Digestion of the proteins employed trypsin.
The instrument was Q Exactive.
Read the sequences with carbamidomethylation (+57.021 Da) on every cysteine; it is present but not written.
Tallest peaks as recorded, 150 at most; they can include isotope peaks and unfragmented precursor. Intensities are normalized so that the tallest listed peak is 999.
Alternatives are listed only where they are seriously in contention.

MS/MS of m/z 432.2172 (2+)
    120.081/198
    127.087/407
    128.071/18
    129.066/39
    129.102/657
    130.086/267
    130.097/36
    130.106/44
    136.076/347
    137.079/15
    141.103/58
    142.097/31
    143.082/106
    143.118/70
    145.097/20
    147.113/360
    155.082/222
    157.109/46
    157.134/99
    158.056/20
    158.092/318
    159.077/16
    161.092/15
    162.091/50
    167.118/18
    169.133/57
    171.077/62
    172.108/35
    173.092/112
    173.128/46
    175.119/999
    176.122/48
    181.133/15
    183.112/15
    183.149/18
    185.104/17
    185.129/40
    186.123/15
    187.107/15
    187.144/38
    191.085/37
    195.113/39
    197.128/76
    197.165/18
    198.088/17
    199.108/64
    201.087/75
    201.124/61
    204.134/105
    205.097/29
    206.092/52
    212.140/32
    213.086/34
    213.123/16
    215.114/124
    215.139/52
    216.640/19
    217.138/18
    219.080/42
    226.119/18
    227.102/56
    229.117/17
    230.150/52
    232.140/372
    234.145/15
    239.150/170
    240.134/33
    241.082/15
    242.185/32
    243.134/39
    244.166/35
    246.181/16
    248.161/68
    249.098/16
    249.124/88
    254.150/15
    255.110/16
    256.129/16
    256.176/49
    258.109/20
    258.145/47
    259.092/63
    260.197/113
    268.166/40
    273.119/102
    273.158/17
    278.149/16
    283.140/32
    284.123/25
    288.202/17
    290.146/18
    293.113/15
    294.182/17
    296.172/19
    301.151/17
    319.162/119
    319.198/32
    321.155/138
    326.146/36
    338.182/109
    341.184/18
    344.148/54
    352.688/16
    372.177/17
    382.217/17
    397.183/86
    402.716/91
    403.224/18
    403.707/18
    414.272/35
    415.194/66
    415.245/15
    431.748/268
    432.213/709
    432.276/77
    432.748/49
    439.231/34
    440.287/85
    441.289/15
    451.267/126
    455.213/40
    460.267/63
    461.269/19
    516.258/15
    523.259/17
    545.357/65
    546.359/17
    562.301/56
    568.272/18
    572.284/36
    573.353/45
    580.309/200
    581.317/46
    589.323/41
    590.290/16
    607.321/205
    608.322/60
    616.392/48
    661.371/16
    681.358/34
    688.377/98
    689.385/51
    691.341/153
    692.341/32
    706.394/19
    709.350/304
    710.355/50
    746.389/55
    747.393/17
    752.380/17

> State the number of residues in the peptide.
Residues: 7.

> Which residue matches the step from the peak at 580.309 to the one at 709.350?
The residue mass of glutamate (E) is 129.043, which matches the gap of 129.041.

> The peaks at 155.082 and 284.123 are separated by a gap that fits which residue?
A difference of 129.041 is observed; it matches glutamate (E), residue mass 129.043.

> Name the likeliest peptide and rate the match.
GPEEIYR
P(correct): 0.99

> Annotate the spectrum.
y1 175.119; y2 338.182; y3 451.267; y4 580.309; y5 709.350; y6(2+) 403.707; b2 155.082; b3 284.123; y1-H2O 157.109; y1-NH3 158.092; y2-NH3 321.155; y4-H2O 562.301; y5-H2O 691.341; a2 127.087; a3 256.129; EEI internal 372.177; Y immonium 136.076; Y immonium iso1 137.079; y1 iso1 176.122; y4 iso1 581.317; y5-H2O iso1 692.341; y5 iso1 710.355

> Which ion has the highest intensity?
The identity of the m/z 175.119 peak is y1: the last residue (R), charge 1+.

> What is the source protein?
Cell division protein FtsA (ftsA, Q73NF0), residues 285 to 291.

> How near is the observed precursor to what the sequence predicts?
m/z calculated: 432.2165. Resulting error: +1.6 ppm.

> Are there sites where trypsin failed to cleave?
It has none.